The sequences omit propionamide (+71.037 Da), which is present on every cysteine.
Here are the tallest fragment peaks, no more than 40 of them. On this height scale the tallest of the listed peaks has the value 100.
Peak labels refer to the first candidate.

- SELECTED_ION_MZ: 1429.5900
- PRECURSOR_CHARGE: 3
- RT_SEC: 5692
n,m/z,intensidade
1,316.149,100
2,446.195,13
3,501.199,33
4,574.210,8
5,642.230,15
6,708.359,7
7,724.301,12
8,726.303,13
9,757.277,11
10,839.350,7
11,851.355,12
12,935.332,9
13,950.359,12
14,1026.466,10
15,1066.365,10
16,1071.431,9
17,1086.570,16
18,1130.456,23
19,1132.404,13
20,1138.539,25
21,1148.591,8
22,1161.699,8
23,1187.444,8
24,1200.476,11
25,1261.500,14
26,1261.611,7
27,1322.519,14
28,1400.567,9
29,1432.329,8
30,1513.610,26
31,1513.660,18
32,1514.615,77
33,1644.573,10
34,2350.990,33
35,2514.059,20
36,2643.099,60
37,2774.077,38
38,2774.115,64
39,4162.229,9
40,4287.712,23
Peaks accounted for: y3 (316.149), y7 (851.355), y9 (1071.431), y10 (1200.476), y13 (1513.610), y24 (2774.077), b5 (501.199), b7 (726.303), b11 (1138.539), b14 (1513.660), b22 (2350.990), b23 (2514.059), b24 (2643.099), b25 (2774.115)
Rank 1: NEEGAPQEGILEDMPVDPDNEAYEMPSEEGYQDYEPEA, probability 90%
Mods: none
Formula: C181H260N42O75S2
Theoretical neutral mass: 4285.7264 Da
Intensity explained: 56%
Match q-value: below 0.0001
Organism: Homo sapiens
Order not shown by the fragments: N1-A5, P6-Q7, E8-L11, E12-M14, P15-A22, P26-E28, G30-Y31, Q32-E35, P36-A38

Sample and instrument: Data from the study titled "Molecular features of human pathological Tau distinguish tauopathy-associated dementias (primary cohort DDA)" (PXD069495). The analysed material came from Homo sapiens. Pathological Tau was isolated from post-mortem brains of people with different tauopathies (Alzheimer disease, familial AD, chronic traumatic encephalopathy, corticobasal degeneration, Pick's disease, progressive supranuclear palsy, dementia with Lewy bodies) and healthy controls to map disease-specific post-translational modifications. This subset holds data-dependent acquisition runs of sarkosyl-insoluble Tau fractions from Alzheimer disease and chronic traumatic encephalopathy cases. Sample conditions: material: cerebral cortex; clinical group: chronic traumatic encephalopathy; extract: sarkosyl-insoluble fraction. Proteolysis was carried out with trypsin. Data acquired on timsTOF Pro.